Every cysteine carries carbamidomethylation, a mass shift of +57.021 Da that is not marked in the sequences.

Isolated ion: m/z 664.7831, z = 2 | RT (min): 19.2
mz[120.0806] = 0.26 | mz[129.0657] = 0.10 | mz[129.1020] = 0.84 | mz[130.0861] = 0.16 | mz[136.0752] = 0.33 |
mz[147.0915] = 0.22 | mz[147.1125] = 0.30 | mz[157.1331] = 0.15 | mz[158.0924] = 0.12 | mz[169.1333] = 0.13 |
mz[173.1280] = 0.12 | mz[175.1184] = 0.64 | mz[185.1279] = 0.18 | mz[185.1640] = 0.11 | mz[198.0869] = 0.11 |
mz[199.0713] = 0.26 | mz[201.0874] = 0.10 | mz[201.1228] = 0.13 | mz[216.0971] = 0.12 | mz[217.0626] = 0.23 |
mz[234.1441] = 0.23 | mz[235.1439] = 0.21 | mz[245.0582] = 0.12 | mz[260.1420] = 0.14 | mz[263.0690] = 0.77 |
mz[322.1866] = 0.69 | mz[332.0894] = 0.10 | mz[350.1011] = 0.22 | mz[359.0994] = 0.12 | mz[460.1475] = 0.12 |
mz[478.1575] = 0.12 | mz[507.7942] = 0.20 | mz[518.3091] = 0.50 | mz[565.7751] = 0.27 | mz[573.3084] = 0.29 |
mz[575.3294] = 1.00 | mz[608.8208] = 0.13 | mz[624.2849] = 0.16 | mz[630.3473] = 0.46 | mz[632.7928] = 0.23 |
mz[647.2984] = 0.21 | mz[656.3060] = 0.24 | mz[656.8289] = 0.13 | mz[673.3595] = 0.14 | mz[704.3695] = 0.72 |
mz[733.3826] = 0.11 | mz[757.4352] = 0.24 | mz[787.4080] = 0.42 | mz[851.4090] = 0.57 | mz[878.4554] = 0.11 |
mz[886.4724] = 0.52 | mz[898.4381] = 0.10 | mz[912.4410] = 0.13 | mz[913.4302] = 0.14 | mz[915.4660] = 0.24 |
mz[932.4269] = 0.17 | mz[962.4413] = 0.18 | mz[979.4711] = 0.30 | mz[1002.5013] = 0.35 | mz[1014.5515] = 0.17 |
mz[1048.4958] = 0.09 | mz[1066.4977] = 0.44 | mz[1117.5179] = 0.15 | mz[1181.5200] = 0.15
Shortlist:
1) M(+15.99)DSQM(+15.99)EGPVFR (secure)
Elemental formula: C54H85N15O20S2
Theoretical neutral mass: 1327.5537 Da
Mass error: -1.5 ppm
Intensity explained: 52%
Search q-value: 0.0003
Neutral mass: 1327.552 Da
Fragment assignments: 575.3294 y5+, 263.0690 b2+, 704.3695 y6+, 322.1866 y2+, 175.1184 y1+, 851.4090 y7+, 518.3091 y4+, 1066.4977 y9+, 787.4080 y7-CH4SO+, 1002.5013 y9-CH4SO+, 979.4711 y8+, 199.0713 b2-CH4SO+, 120.0806 imm(F), 915.4660 y8-CH4SO+, 350.1011 b3+, 962.4413 y8-NH3+, 1181.5200 y10+, 1117.5179 y10-CH4SO+, 216.0971 internal SQ, 245.0582 b2-H2O+, 460.1475 b4-H2O+, 158.0924 y1-NH3+, 478.1575 b4+, 198.0869 internal SQ-H2O, 332.0894 b3-H2O+, 1048.4958 y9-H2O+

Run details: For digestion, trypsin was used. Fragmentation was carried out by HCD.